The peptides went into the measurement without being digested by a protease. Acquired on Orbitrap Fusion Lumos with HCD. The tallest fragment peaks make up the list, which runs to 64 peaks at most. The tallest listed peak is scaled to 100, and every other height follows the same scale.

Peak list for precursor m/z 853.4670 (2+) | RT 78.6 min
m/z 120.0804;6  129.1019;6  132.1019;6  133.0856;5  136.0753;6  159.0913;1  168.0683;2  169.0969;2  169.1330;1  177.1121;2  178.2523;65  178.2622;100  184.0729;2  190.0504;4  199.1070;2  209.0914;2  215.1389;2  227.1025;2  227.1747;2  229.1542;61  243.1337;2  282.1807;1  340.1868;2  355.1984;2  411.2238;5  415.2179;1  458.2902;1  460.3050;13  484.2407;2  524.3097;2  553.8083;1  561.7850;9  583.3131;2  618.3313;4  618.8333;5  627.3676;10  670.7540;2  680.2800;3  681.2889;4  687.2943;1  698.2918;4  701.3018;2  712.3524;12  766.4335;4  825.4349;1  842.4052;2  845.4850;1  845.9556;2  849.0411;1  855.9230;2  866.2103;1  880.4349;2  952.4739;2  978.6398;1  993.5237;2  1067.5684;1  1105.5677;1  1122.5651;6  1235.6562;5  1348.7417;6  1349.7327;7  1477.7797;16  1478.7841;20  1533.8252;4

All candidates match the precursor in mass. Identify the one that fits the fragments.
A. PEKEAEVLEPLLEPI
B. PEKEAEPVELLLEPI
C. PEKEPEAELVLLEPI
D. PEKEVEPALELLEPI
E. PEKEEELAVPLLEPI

It is D, PEKEVEPALELLEPI.

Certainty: 0.99
Interpreted peaks:
132.1019	y1
199.1070	a2
209.0914	b2-H2O
227.1025	b2
229.1542	y2
282.1807	PAL internal
340.1868	y3-H2O
355.1984	b3
411.2238	EPAL internal
484.2407	b4
524.3097	PALEL internal
561.7850	b10(2+)
583.3131	b5
618.3313	b11(2+)
618.8333	b11(2+) iso1
712.3524	b6
880.4349	b8
993.5237	b9
1122.5651	b10
1235.6562	b11
1348.7417	b12
1477.7797	b13
1478.7841	b13 iso1